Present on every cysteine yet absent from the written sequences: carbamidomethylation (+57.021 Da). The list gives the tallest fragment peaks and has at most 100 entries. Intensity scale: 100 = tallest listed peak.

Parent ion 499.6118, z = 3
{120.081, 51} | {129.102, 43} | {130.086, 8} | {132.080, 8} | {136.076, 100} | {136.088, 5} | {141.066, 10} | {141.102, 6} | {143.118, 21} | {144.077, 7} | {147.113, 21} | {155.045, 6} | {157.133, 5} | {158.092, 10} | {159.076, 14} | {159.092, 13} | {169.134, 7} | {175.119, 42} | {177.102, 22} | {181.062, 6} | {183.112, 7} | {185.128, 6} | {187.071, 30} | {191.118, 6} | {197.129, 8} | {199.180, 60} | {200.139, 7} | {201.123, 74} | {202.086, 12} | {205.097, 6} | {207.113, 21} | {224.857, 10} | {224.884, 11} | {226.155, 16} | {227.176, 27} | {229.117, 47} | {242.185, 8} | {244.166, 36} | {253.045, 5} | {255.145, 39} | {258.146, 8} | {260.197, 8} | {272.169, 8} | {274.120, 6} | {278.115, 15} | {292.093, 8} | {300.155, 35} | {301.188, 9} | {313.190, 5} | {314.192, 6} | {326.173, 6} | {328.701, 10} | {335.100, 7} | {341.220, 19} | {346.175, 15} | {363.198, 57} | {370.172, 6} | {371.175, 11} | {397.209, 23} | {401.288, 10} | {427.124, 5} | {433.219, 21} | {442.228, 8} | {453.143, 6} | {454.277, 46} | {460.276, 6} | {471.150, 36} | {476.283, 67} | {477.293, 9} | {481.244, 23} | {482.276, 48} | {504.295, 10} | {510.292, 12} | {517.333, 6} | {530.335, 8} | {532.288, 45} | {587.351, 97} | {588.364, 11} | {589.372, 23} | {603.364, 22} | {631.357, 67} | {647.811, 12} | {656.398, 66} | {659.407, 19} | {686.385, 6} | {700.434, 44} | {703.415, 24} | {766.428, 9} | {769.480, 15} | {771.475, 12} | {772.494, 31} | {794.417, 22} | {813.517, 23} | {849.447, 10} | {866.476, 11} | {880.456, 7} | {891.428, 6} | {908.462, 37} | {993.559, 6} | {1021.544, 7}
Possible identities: {"RFEVVYNLLSTR": "very high"}
Calculated mass: 1495.8147 Da
Error: -0.8 ppm
Share of listed intensity explained: 33%
Bonds covered: 8 of 11
Observed mass: 1495.814 Da
Residues the ladder does not order: R1-E3, S10-T11
Marked peaks:
immonium F 120.081
immonium Y 136.076
b2-NH3++ 144.077
y1-NH3 158.092
y1 175.119
int. NLL 341.220
y3-NH3 346.175
y3 363.198
b3 433.219
y4 476.283
a4 504.295
b4 532.288
y5 589.372
a5 603.364
b5 631.357
y6-NH3 686.385
y6 703.415
a6 766.428
b6 794.417
y7-NH3 849.447
y7 866.476
b7-NH3 891.428
b7 908.462
b8 1021.544

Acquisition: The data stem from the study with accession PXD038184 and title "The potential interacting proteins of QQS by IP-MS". Sample source (organism): Arabidopsis thaliana. Sample conditions: material: anthers; time: flower stage 12-15; extract: immunoprecipitate. Enzymatic digestion was performed using trypsin. The peptide ions were fragmented by HCD; the mass spectrometer was LTQ.